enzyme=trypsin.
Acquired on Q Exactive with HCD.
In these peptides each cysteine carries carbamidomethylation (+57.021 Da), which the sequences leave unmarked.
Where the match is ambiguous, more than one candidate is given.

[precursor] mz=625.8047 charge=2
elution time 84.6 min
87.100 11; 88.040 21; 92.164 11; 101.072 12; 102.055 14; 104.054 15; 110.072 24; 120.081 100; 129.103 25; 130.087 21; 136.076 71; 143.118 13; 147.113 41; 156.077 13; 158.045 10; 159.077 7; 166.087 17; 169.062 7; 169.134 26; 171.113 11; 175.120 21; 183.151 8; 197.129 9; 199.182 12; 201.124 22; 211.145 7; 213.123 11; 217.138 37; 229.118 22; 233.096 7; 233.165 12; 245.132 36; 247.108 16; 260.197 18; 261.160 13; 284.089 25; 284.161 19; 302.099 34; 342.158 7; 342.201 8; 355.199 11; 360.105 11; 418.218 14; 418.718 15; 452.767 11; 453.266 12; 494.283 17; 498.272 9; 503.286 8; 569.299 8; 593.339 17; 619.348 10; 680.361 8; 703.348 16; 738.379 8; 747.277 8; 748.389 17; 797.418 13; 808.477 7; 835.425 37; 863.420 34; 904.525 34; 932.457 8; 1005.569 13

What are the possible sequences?
(-17.03)-QYLDEDMLLK [0.99]

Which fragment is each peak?
88.04 = immonium D, 101.07 = immonium Q, 102.06 = immonium E, 104.05 = immonium M, 129.10 = y1-H2O, 130.09 = y1-NH3, 136.08 = immonium Y, 147.11 = y1, 247.11 = a2, 260.20 = y2, 360.11 = internal-DED, 619.35 = y5, 747.28 = b6, 748.39 = y6, 863.42 = y7

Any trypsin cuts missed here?
None were missed.

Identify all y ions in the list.
y1, y2, y5, y6 and y7.

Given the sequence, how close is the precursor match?
Taking 625.8023 as the calculated m/z, the error equals +3.8 ppm.